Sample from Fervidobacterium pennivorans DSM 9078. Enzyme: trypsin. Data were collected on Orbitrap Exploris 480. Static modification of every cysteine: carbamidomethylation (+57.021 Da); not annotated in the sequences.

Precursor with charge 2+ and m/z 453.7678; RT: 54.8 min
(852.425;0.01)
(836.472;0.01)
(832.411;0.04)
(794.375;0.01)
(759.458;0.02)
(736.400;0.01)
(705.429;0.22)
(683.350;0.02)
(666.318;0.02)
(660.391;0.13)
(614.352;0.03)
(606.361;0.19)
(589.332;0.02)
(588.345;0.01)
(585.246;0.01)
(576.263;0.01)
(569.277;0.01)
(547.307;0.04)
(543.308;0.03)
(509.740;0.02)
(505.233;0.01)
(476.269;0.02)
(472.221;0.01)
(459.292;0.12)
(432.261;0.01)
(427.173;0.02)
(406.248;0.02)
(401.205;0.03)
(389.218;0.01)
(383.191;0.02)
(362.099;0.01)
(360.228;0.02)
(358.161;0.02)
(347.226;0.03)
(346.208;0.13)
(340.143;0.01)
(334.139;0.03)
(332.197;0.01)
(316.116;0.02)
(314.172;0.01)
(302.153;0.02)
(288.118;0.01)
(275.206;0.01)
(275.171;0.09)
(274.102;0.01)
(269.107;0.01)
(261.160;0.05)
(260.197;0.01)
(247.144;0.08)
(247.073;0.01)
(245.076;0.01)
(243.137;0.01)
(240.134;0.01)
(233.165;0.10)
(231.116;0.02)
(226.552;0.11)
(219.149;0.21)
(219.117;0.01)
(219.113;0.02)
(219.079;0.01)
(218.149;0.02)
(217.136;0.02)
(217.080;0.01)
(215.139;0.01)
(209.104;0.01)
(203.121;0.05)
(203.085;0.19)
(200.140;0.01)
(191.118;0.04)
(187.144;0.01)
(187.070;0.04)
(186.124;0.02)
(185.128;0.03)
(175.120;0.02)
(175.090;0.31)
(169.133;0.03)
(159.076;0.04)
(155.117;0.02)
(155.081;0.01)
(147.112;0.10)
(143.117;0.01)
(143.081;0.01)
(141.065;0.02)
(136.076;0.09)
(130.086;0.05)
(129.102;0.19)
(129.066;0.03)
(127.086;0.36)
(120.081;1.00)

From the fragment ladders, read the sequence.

The precursor ion (m/z 453.7678, charge 2+) has a neutral mass of 905.521 Da.

y ladder as read from the C-terminus, with water plus a proton (19.018) as the base:
y1 147.112: +128.094 = K
y2 260.197: +113.085 = L/I
y3 347.226: +87.029 = S
y4 476.269: +129.043 = E
y5 547.307: +71.038 = A
y6 660.391: +113.084 = L/I
y7 759.458: +99.067 = V
Delta mass, final y ion to intact peptide (MH+): 147.07 = F

b ions, from the N-terminus, starting at a proton (1.007):
b2 247.144: +246.137 = perhaps F + V (order unknown)
b3 360.228: +113.084 = L/I

Peptide match FVLAESIK; calc. mass 905.522 Da. The steps do not tell L from I, so the letters chosen there are not shown by the ladders.

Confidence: near certain, 99%
Labelled peaks: 147.112 (y1+), 260.197 (y2+), 347.226 (y3+), 476.269 (y4+), 547.307 (y5+), 660.391 (y6+), 759.458 (y7+), 247.144 (b2+), 360.228 (b3+), 129.102 (y1-H2O+), 130.086 (y1-NH3+), 219.149 (a2+), 288.118 (int. AES), 314.172 (int. LAE), 401.205 (int. LAES), 120.081 (Imm-F)
Probable second peptide in the scan: AMVFLAGAK/2 at m/z 454.26, with 203.085 (b2+), 218.149 (y2+), 275.171 (y3+), 302.153 (b3+), 346.208 (y4+), 459.292 (y5+), 606.361 (y6+), 705.429 (y7+), 836.472 (y8+)